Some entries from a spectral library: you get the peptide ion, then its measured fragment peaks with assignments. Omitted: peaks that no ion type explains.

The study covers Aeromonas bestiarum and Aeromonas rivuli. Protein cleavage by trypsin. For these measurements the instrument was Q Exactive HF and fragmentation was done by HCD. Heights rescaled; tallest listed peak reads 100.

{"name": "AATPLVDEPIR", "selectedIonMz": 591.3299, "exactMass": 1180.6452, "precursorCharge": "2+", "msms": [[143.082, 27, "b2"], [158.092, 7, "y1-NH3"], [171.113, 19, "internal TP-CO"], [173.092, 15, "internal AT"], [175.119, 60, "y1"], [181.097, 19, "internal TP-H2O"], [183.149, 100, "internal PL-CO"], [199.108, 22, "internal TP"], [211.145, 80, "internal PL"], [226.119, 9, "b3-H2O"], [244.129, 18, "b3"], [294.181, 21, "internal TPL-H2O"], [312.193, 8, "internal TPL"], [385.256, 34, "y3"], [514.302, 60, "y4"], [629.326, 26, "y5"], [728.397, 35, "y6"], [841.478, 18, "y7"], [938.535, 23, "y8"]]}
Estimated confidence: 0.99

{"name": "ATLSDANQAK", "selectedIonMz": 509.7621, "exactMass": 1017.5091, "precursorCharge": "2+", "msms": [[129.102, 57, "y1-H2O"], [130.087, 22, "y1-NH3"], [145.097, 100, "a2"], [147.113, 24, "y1"], [155.082, 35, "b2-H2O"], [173.092, 61, "b2"], [186.087, 6, "internal AN"], [187.144, 56, "internal TL-CO"], [197.129, 16, "internal TL-H2O"], [201.123, 18, "y2-NH3"], [215.140, 10, "internal TL"], [218.150, 14, "y2"], [243.109, 13, "internal NQ"], [268.166, 22, "b3-H2O"], [314.147, 8, "internal ANQ"], [328.198, 10, "y3-H2O"], [329.181, 19, "y3-NH3"], [346.211, 7, "y3"], [443.225, 5, "y4-NH3"], [460.254, 11, "y4"], [531.290, 31, "y5"], [646.317, 23, "y6"], [733.349, 46, "y7"], [846.431, 19, "y8"]]}
Estimated confidence: 0.99

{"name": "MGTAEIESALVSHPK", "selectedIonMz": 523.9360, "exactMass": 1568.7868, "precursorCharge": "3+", "msms": [[129.102, 85, "y1-H2O"], [130.086, 17, "y1-NH3"], [147.113, 32, "y1"], [189.069, 19, "b2"], [226.155, 29, "y2-H2O"], [244.165, 100, "y2"], [290.118, 11, "b3"], [324.168, 27, "internal VSH"], [363.214, 12, "y3-H2O"], [381.223, 15, "y3"], [437.251, 12, "internal LVSH"], [468.257, 35, "y4"], [472.184, 14, "b5-H2O"], [567.324, 49, "y5"], [680.409, 23, "y6"], [838.479, 15, "y8"]]}
Estimated confidence: 0.99